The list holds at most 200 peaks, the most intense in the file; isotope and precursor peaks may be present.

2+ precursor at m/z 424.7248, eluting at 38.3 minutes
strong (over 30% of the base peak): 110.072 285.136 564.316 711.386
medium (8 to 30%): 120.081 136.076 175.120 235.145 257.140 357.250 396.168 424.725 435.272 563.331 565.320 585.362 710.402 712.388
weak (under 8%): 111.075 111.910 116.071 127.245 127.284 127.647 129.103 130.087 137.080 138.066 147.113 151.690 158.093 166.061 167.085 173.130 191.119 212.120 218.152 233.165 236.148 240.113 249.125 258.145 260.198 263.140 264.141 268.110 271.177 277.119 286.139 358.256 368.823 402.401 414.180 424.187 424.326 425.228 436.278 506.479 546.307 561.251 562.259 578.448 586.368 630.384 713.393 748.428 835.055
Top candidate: HFQ[Deamidated]FLR (confidence 0.99)
Modified residues: deamidation on Q3
Elemental formula: C41H57N11O9
Monoisotopic mass: 847.4341 Da
Error: +1.1 ppm
Observed mass: 847.435 Da
Residues whose order the peaks leave open: none
Assigned peaks: 110.072 (immonium H), 711.386 (y5), 564.316 (y4), 285.136 (b2), 257.140 (a2), 712.388 (y5+i), 175.120 (y1), 435.272 (y3), 565.320 (y4+i), 424.725 (parent^2), 120.081 (immonium F), 396.168 (b3-18), 286.139 (b2+i), 111.075 (immonium H+i), 713.393 (y5+2i), 158.093 (y1-17), 436.278 (y3+i), 546.307 (y4-18), 258.145 (a2+i), 425.228 (parent^2+i), 561.251 (b4), 277.119 (int(FQ[Deamidated])), 424.187 (int(FQ[Deamidated]F)), 562.259 (b4+i), 271.177 (y2-17), 249.125 (int(FQ[Deamidated]-28)), 414.180 (b3)

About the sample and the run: The sample analysed here came from Homo sapiens. Protease used: trypsin. Fragmentation was carried out by HCD.